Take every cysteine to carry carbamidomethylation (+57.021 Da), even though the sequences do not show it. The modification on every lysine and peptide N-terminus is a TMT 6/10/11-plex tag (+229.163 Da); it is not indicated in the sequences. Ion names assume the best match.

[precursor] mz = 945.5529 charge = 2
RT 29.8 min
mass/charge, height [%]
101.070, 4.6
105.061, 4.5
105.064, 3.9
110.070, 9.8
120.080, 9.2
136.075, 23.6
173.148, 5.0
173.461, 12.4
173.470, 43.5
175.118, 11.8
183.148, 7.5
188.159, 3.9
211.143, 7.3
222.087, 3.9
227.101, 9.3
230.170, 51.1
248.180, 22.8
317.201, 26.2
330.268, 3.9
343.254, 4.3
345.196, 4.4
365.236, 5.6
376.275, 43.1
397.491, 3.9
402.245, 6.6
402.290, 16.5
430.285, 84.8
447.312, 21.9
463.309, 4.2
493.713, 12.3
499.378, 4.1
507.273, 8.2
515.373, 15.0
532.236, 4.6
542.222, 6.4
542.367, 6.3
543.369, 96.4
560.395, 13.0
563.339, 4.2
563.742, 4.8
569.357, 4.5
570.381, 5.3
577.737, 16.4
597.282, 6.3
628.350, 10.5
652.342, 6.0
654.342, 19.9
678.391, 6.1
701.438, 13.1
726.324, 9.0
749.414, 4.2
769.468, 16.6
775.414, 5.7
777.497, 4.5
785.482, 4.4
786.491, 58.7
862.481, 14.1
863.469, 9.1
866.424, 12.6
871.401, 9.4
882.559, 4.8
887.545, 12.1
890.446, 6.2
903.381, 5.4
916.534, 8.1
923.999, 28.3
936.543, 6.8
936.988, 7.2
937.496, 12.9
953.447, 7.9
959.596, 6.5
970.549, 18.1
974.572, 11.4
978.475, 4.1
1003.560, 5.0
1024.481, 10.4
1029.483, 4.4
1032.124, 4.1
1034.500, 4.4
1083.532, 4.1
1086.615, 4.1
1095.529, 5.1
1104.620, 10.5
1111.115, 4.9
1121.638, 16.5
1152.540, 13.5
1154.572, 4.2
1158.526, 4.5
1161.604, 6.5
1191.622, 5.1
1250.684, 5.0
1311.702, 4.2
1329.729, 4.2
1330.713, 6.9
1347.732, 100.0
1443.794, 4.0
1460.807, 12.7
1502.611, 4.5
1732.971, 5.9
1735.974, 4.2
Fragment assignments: 376.28 y1 | 447.31 y2 | 560.40 y3 | 786.49 y5 | 887.55 y6 | 974.57 y7 | 1121.64 y8 | 1250.68 y9 | 1347.73 y10 | 1460.81 y11 | 317.20 b1 | 430.29 b2 | 543.37 b3 | 769.47 b5 | 916.53 b6 | 1003.56 b7 | 1104.62 b8 | 1330.71 b10 | 1443.79 b11 | 1329.73 y10-H2O | 1086.62 b8-H2O | 402.29 a2 | 515.37 a3 | 936.54 precursor-H2O^2 | 183.15 int IP-CO | 211.14 int IP | 227.10 int PE | 120.08 Imm-F | 230.17 whole tag
Sequences that fit:
1) SIIPEFSTPEIAK, probability 99%
PTMs: only the fixed ones
Formula: C82[13C]8H146N16[15N]2O25
Calculated monoisotopic mass: 1889.0916 Da
Cleavages seen: 11 of 12
Protein match: Importin N-terminal domain-containing protein (CTHT_0048410, G0SB02)
Protein positions: 1079-1091
Organism: Chaetomium thermophilum
Residues the ladder does not order: P9-E10

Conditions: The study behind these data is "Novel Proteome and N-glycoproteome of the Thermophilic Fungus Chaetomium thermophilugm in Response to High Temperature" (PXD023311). Sample organism: Thermochaetoides thermophila. Recorded for this sample: strain: CGMCC 3.17990; material: mycelium; medium: CCM medium; time: 3 days growth; temperature: 30, 50 and 55 °C mixed in one TMT set; fraction: 8. Digest: trypsin. The instrument in this experiment was Q Exactive Plus; ions were fragmented by HCD.